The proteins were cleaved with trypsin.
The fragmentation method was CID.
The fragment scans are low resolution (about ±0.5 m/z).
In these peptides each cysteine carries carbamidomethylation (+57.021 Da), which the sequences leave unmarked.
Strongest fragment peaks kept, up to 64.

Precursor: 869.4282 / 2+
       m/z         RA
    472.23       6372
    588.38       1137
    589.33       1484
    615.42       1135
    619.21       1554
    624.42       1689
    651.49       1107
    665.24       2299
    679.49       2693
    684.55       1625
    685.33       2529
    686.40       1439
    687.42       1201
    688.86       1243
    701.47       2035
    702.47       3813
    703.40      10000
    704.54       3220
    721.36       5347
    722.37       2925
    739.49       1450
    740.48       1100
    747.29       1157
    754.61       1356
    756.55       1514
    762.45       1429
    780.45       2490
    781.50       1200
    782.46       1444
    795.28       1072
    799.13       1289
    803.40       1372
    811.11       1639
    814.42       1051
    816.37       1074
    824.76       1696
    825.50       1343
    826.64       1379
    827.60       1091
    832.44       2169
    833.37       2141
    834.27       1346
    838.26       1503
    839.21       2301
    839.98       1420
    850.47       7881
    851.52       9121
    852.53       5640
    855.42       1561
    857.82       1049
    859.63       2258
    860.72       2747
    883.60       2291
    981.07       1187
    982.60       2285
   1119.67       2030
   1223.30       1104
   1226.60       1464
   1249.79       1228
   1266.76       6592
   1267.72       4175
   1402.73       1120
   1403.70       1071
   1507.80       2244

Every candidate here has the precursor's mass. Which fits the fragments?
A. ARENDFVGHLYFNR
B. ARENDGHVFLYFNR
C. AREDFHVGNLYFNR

The answer is C, AREDFHVGNLYFNR. The b and y ions that match come to 5 for A, 6 for B and 12 for C.

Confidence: 0.99
Assignments: 472.23 -> b4; 739.49 -> b6-NH3; 826.64 -> y6; 855.42 -> b7; 860.72 -> prec-H2O++; 883.60 -> y7; 982.60 -> y8; 1119.67 -> y9; 1266.76 -> y10; 1267.72 -> y10 M+1